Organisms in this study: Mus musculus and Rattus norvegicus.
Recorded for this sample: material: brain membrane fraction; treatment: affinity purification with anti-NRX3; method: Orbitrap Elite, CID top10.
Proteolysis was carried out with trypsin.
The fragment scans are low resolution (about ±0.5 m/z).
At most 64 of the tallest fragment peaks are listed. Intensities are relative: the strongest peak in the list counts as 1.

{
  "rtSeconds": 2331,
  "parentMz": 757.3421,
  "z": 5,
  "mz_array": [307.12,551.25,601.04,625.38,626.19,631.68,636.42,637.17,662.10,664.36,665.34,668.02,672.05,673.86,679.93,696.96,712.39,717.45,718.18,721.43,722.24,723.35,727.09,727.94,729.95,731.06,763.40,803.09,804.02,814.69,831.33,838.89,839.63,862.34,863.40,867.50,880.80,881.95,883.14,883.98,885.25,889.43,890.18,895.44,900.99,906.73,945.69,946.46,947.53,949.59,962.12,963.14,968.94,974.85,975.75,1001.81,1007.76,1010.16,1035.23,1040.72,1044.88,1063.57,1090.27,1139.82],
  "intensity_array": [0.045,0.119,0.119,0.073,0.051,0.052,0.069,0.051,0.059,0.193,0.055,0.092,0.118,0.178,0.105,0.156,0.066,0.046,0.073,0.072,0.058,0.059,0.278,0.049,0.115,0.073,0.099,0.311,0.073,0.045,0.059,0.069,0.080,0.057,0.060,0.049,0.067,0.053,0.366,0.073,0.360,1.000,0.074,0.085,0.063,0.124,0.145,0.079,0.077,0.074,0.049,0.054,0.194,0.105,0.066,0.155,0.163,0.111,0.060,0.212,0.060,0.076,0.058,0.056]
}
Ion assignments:
* 307.12 = y2
* 551.25 = y4
* 601.04 = y10++
* 664.36 = y5
* 665.34 = y5 M+1
* 672.05 = y12++
* 673.86 = b17+++
* 679.93 = b11++
* 727.09 = b18+++
* 763.40 = y6
* 803.09 = y14++
* 862.34 = y7
* 883.14 = y15++
* 945.69 = b24+++ or b16++
* 949.59 = y8
* 1007.76 = b26+++
* 1010.16 = b17++
* 1040.72 = b27+++
* 1063.57 = y9
Call: TQSIYDDKNHRESNSN(deam)QC(cam)VYAAHNSVVIDEC(cam)K (long shot) or TQSIYDDKNHRESN(deam)SNQC(cam)VYAAHNSVVIDEC(cam)K (long shot) or TQSIYDDKNHRESNSNQ(deam)C(cam)VYAAHNSVVIDEC(cam)K (long shot) or TQSIYDDKN(deam)HRESNSNQC(cam)VYAAHNSVVIDEC(cam)K (long shot)
Too few site-determining ions to place the modification firmly.